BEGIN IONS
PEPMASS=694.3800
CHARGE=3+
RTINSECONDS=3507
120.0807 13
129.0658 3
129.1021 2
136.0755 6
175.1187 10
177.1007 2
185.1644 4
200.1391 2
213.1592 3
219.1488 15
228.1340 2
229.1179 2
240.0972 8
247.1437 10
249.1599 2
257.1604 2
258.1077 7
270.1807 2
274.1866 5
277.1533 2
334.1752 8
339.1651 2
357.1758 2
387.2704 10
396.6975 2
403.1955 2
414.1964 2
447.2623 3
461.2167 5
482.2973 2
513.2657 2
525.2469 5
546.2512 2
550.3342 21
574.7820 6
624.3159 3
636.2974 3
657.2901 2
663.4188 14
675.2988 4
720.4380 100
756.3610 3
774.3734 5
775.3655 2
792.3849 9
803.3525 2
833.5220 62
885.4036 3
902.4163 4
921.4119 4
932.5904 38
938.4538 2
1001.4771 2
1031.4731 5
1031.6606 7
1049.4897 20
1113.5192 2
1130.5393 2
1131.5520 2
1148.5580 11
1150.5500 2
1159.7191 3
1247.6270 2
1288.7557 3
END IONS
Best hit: VFSSSQGVEQVVLGLYIVR via the M+1 peak, probability 90%
Elemental formula: C95H154N24O28
Backbone bonds with an ion: 14 of 18
Protein match: U6 snRNA-associated Sm-like protein LSm8 (LSM8, O95777)
Protein positions: 45-63
Order not fixed by the main ion series: V1-F2, S4-Q6, G7-V8
Explained peaks: 120.0807 -> immonium F, 136.0755 -> immonium Y, 175.1187 -> y1, 185.1644 -> int. VL-CO, 200.1391 -> int. QV-CO, 213.1592 -> int. VL, 219.1488 -> a2, 228.1340 -> int. QV, 229.1179 -> int. VE, 240.0972 -> int. EQ-H2O, 247.1437 -> b2, 249.1599 -> int. LY-CO, 257.1604 -> y2-NH3, 258.1077 -> int. EQ, 270.1807 -> int. VLG, 274.1866 -> y2, 277.1533 -> int. LY, 334.1752 -> b3, 339.1651 -> int. VEQ-H2O, 357.1758 -> int. VEQ, 387.2704 -> y3, 403.1955 -> b4-H2O, 414.1964 -> int. QGVE, 447.2623 -> int. LGLY, 550.3342 -> y4, 636.2974 -> b6, 663.4188 -> y5, 720.4380 -> y6, 774.3734 -> b8-H2O, 775.3655 -> b8-NH3, 792.3849 -> b8, 833.5220 -> y7, 932.5904 -> y8, 1031.4731 -> b10-H2O, 1031.6606 -> y9, 1049.4897 -> b10, 1130.5393 -> b11-H2O, 1131.5520 -> b11-H2O iso1, 1148.5580 -> b11, 1159.7191 -> y10, 1247.6270 -> b12, 1288.7557 -> y11

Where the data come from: Organism of origin: Homo sapiens. Enzyme used for proteolysis: trypsin. Fragmentation technique: HCD.